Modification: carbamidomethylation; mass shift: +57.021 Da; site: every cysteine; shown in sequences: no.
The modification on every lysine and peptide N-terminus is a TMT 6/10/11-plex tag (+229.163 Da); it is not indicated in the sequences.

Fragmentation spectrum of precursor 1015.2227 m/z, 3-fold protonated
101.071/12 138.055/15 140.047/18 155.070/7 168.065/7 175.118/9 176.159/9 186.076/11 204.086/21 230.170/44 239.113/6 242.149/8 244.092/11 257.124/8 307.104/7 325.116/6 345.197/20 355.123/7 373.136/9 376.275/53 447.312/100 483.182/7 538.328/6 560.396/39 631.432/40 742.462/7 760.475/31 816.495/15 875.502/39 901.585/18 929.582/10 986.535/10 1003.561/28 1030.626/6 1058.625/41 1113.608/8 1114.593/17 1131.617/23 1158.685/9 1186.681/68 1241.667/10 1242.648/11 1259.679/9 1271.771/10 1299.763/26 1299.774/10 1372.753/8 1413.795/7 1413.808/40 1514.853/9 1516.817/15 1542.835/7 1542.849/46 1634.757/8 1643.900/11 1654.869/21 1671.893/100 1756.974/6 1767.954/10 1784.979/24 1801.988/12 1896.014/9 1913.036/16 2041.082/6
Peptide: DKNIEQLNEELQQQDEAIAK [99%]
Modifications: only the fixed ones
Formula: C122[13C]12H222N31[15N]3O45
Mass error: +0.7 ppm
Share of listed intensity explained: 84%
Protein match: Myosin motor domain-containing protein (NEMVEDRAFT_v1g60683, A7RUF8)
Residues: 254-273
Taxon: Nematostella vectensis
Neutral mass: 3042.646 Da
Order taken from the database: K2-N3
Peak annotations: 1671.893 is b10, 447.312 is y2, 1186.681 is b6, 376.275 is y1, 1542.849 is b9, 230.170 is intact tag, 1058.625 is b5, 1413.808 is b8, 631.432 is y4, 875.502 is y6, 560.396 is y3, 760.475 is y5, 1003.561 is y7, 1299.763 is b7, 1784.979 is b11, 1131.617 is y8, 1654.869 is b10-NH3, 345.197 is b1, 901.585 is a4, 1114.593 is y17(2+), 1913.036 is b12, 816.495 is b3, 101.071 is Imm-Q, 244.092 is internal-NE, 1643.900 is a10, 929.582 is b4, 1767.954 is b11-NH3, 1271.771 is a7, 986.535 is y7-NH3, 1241.667 is y9-H2O, 1259.679 is y9, 373.136 is internal-NEE, 1158.685 is a6, 1514.853 is a9, 1896.014 is b12-NH3, 257.124 is internal-QQ, 1372.753 is y10, 242.149 is internal-QL, 1113.608 is y8-H2O, 742.462 is y5-H2O, 355.123 is internal-NEE-H2O, 1030.626 is a5, 1756.974 is a11, 2041.082 is b13

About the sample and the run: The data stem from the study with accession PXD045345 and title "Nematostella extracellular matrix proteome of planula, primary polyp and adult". The sample was obtained from Nematostella vectensis. Recorded for this sample: material: decellularized mesoglea (extracellular matrix). Cleavage enzyme: trypsin. Instrument for these spectra: Q Exactive.